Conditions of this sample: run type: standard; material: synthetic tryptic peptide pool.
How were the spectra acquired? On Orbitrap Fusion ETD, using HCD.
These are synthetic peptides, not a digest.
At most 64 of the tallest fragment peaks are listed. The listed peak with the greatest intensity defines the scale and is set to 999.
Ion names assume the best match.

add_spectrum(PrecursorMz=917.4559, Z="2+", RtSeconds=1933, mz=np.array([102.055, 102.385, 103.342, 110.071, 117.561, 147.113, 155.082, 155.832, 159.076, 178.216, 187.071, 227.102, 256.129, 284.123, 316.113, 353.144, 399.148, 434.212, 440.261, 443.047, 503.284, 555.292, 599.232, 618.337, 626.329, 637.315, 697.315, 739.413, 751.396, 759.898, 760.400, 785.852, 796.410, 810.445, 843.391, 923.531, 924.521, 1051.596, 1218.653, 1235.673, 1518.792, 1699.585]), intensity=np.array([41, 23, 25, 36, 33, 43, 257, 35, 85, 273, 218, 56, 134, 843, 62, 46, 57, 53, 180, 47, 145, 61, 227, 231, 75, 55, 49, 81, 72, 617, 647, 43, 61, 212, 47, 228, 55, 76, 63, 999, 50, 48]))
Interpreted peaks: 147.11 = y1 +K | 440.26 = y4 +GHV | 555.29 = y5 +N[Deamidated] | 626.33 = y6 +A | 739.41 = y7 +L | 810.45 = y8 +A | 923.53 = y9 +L | 1051.60 = y11 +GA | 1235.67 = y13 +PS | 618.34 = y13++ | 1518.79 = y16 +PGE | 759.90 = y16++ | 187.07 = b2 +DA | 316.11 = b3 +E | 599.23 = b6 +PGE | 1218.65 = y13-NH3 | 785.85 = b17-H2O++ | 159.08 = a2 | 155.08 = int. PG | 227.10 = int. EP | 284.12 = int. EPG | 102.06 = imm E | 110.07 = imm H | 760.40 = y16++ isotope | 924.52 = y9 isotope
Putative peptide: DAEPGEPSGALALAN[Deamidated]GHVK [99%]
Modifications: deamidation on N15
Chemical formula: C78H124N22O29
Calculated monoisotopic mass: 1832.8905 Da
Precursor mass error: +3.7 ppm
Cleavages seen: 11 of 18
Observed mass: 1832.897 Da
Order taken from the database: D1-A2, P4-E6, P7-S8, G9-A10, G16-V18